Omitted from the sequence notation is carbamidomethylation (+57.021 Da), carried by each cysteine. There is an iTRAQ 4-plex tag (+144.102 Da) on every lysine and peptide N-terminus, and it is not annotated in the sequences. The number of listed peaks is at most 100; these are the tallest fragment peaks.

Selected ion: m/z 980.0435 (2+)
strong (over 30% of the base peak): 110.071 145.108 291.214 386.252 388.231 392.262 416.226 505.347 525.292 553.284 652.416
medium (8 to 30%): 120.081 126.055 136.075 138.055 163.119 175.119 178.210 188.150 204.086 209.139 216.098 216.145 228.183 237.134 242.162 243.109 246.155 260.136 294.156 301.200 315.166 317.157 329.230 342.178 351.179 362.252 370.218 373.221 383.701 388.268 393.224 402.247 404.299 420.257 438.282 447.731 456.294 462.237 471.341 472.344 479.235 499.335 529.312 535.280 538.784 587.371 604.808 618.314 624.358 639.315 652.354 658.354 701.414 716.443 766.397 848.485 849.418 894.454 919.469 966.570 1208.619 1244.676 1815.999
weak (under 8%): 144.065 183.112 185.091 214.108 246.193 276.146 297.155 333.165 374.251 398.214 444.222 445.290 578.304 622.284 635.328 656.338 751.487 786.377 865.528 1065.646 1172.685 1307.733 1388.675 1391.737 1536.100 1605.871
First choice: N[Deamidated]GVHVNQVTNVFITK - 0.99
PTMs: deamidation on N1; Formula: C82[13C]6H143N23[15N]2O25; Error: -5.3 ppm; Share of listed intensity explained: 61%; Cleavages seen: 14 of 14; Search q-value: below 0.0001; Source protein: Ectonucleotide pyrophosphatase/phosphodiesterase family member 5 (Enpp5, Q9EQG7); Position in protein: 57-71; Precursor neutral mass: 1958.072 Da
Matched peaks: 291.21 = y1 | 392.26 = y2 | 553.28 = b4 | 416.23 = b3 | 388.23 = a3 | 145.11 = cleaved tag | 110.07 = immonium H | 525.29 = a4 | 652.42 = y4 | 505.35 = y3 | 317.16 = b2 | 294.16 = internal GVH | 766.40 = b6 | 315.17 = internal VTN | 237.13 = internal VH | 652.35 = b5 | 120.08 = immonium F | 447.73 = b7^2+ | 209.14 = internal VH-CO | 243.11 = internal NQ | 894.45 = b7 | 624.36 = a5 | 260.14 = b1 | 535.28 = b4-H2O | 966.57 = y7 | 538.78 = b9-H2O^2+ | 351.18 = internal HVN | 216.10 = internal TN | 342.18 = internal VNQ | 1208.62 = b10 | 393.22 = internal GVHV | 479.24 = internal HVNQ | 604.81 = b10^2+ | 462.24 = internal TNVF | 374.25 = y2-H2O | 751.49 = y5 | 865.53 = y6 | 1065.65 = y8 | 1307.73 = y10 | 297.16 = internal VTN-H2O | 635.33 = b5-NH3 | 398.21 = b3-H2O

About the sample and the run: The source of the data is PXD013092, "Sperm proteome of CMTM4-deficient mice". Material from Mus musculus was analysed. The enzyme used for digestion was trypsin. Note that the instrument was Q Exactive.